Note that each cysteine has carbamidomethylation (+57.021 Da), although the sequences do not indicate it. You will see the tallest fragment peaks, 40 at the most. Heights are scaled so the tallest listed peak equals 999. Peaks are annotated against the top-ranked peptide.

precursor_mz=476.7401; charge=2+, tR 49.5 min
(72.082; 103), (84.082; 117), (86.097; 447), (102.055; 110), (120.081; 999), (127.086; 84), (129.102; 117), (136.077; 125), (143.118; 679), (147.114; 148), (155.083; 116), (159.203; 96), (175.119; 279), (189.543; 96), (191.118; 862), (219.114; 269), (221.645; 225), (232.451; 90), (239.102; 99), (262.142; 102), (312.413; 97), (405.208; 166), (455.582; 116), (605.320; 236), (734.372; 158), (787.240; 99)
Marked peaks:
175.119 → y1+
405.208 → y3+
605.320 → y5+
734.372 → y6+
219.114 → b2+
191.118 → a2+
86.097 → imm L/I
102.055 → imm E
120.081 → imm F
Matches: {"AFESLTER": "near certain, 98%"}
Mods: none
Chemical formula: C41H65N11O15
Calculated monoisotopic mass: 951.4662 Da
Precursor mass error: -0.5 ppm
Matched intensity: 58%
Bonds covered: 4 of 7
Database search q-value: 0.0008
Species: Streptococcus pneumoniae

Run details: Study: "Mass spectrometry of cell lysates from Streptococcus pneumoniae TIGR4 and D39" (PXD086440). Species listed for the study: Streptococcus pneumoniae TIGR4 and Streptococcus pneumoniae D39. Sample details: strain: TIGR4; genotype: wild type; material: cell lysate; extract: size-exclusion fractions 4-5, >10 kDa, SDS-PAGE band. Protease for the digest: trypsin. Spectra from Q Exactive HF.